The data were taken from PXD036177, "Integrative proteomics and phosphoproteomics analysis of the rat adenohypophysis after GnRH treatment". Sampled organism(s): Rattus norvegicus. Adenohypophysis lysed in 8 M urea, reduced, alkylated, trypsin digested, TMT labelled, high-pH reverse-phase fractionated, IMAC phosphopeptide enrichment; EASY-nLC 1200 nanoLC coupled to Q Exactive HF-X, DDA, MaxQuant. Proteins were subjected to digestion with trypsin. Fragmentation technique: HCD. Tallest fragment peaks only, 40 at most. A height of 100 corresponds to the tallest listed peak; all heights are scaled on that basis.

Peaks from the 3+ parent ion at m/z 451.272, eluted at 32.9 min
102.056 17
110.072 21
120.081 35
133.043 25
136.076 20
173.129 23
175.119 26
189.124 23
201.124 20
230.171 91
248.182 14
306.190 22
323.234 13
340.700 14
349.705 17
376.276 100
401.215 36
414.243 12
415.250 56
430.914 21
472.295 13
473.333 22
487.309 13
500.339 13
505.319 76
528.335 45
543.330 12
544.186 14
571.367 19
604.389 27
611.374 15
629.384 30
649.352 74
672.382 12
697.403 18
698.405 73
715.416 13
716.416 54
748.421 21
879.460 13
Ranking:
- [TMT6plex]-FASNVVEK[TMT6plex]: good, 95%
Mods: a TMT 6/10/11-plex tag on the N-terminus and a TMT 6/10/11-plex tag on K8 | Intensity explained: 38% | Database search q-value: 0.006
Peak identities: 376.276 = y1, 505.319 = y2, 604.389 = y3, 649.352 = b4, 748.421 = b5, 487.309 = y2-H2O, 102.056 = imm. E, 120.081 = imm. F, 230.171 = whole tag